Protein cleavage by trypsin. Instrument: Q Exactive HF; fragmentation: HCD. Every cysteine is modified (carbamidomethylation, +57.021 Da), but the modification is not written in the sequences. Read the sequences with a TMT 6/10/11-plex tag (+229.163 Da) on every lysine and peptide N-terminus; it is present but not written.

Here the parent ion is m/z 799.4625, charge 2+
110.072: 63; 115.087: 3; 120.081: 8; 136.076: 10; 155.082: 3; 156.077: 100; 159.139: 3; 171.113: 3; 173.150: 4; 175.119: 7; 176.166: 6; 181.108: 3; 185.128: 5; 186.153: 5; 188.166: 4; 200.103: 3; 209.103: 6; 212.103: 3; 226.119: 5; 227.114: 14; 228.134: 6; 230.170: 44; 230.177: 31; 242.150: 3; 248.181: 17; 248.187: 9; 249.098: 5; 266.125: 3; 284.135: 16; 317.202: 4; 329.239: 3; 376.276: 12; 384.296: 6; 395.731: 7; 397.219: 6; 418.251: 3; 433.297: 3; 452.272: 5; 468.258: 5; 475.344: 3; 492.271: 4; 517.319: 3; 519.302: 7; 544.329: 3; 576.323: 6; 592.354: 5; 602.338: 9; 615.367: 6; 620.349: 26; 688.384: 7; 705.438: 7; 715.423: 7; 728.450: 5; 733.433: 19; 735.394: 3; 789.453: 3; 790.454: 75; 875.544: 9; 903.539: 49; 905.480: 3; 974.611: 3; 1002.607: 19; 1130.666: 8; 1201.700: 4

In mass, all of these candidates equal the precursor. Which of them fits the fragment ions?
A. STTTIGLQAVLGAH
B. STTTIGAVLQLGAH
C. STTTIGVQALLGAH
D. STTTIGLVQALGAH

It is D, STTTIGLVQALGAH. Matching b and y ions: 12 for A, 11 for B, 11 for C and 15 for D.

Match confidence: 99%
Labelled peaks: 110.072 [H immonium], 156.077 [y1], 171.113 [IG internal], 185.128 [AL internal], 200.103 [QA internal], 209.103 [y2-18], 227.114 [y2], 228.134 [VQ internal], 230.170 [intact tag], 242.150 [ALG internal], 266.125 [y3-18], 284.135 [y3], 317.202 [b1], 397.219 [y4], 418.251 [b2], 468.258 [y5], 519.302 [b3], 592.354 [a4], 602.338 [b4-18], 620.349 [b4], 705.438 [a5], 715.423 [b5-18], 733.433 [b5], 790.454 [b6], 875.544 [a7], 903.539 [b7], 974.611 [a8], 1002.607 [b8], 1130.666 [b9], 1201.700 [b10]